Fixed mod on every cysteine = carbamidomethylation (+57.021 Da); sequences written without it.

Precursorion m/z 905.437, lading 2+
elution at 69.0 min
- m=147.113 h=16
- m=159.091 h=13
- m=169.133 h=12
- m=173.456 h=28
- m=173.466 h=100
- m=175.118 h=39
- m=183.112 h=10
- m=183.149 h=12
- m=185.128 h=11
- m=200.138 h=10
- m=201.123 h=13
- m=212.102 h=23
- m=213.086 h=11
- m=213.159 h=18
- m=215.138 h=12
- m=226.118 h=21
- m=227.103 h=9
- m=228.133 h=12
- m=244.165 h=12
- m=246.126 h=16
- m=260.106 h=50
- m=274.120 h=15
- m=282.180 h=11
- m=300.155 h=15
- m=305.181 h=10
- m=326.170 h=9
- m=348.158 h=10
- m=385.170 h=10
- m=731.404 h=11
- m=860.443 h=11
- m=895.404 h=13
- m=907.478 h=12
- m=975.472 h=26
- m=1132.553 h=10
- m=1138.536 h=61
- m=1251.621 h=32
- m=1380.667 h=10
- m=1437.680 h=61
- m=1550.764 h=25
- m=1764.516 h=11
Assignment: VCIGEIYDEATAEAIR (0.99)
Formula: C77H124N20O28S; Share of listed intensity explained: 47%; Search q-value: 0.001; Order not shown by the fragments: V1-C2, A10-I15
Interpreted peaks: y1+ = 175.118; y7+ = 731.404; y8+ = 860.443; y9+ = 975.472; y10+ = 1138.536; y11+ = 1251.621; y12+ = 1380.667; y13+ = 1437.680; y14+ = 1550.764; b2+ = 260.106; internal AI = 185.128; internal CI-CO = 246.126; internal CI = 274.120; internal IGE = 300.155

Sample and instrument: enzyme=trypsin. Acquisition details: instrument Orbitrap Fusion, fragmentation HCD.